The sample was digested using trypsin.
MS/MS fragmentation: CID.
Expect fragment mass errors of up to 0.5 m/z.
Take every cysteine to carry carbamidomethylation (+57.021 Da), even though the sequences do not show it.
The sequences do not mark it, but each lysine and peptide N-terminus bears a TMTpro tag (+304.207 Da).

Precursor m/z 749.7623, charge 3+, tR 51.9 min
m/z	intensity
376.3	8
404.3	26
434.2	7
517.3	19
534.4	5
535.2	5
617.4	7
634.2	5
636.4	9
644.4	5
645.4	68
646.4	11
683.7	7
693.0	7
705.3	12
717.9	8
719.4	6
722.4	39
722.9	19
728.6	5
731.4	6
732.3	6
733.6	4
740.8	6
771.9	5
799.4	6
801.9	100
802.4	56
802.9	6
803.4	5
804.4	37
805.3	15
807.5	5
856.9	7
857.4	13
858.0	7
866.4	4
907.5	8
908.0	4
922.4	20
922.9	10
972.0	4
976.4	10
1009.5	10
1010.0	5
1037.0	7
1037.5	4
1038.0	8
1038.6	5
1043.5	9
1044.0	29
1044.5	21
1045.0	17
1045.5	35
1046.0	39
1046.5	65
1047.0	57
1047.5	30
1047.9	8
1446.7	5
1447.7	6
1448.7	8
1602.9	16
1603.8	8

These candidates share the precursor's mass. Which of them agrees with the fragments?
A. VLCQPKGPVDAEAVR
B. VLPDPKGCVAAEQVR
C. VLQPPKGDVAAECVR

C

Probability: 99%
Peak assignments: y12 2+ at 801.9, b3 at 645.4, b8 2+ at 722.4, y7 at 804.4, b1 at 404.3, y14 2+ at 922.4, b2 at 517.3, y12 at 1602.9, y7 isotope at 805.3, y13-NH3 2+ or y13-H2O 2+ at 857.4, y6 at 705.3, b3 isotope at 646.4, y9 at 976.4, b6 2+ at 636.4, y12 isotope at 1603.8, b12 2+ at 907.5, a1 at 376.3, b14 2+ at 1037.0, y3 at 434.2, b9 2+ at 771.9, b10 2+ at 807.5, y5 at 634.2, y13 2+ at 866.4